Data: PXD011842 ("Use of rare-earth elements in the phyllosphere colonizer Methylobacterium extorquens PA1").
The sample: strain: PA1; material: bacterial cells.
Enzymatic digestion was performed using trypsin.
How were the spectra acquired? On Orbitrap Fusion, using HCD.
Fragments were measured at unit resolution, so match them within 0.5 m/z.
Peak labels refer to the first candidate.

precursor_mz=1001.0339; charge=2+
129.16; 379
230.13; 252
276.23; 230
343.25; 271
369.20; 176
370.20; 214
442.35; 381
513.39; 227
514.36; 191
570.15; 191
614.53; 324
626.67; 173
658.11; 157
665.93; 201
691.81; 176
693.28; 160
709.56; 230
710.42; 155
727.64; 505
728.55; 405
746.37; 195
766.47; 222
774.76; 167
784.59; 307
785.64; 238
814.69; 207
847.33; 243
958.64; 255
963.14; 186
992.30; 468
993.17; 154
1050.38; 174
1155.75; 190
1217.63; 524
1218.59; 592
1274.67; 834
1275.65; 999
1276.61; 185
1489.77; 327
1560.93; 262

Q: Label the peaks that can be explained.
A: y2 276.23; y6 746.37; y7 847.33; y11 1217.63; y12 1274.67; b2 230.13; b3 343.25; b4 442.35; b5 513.39; b6 614.53; b7 727.64; b8 784.59; y1-H2O 129.16; b7-H2O 709.56; b8-H2O 766.47; prec-H2O^2 992.30

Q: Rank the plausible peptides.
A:
1) TKIVATLGPASDTPEMIEK: 0.99

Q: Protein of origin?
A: Pyruvate kinase (pyk, A0A1S1P7P5), residues 7 to 25.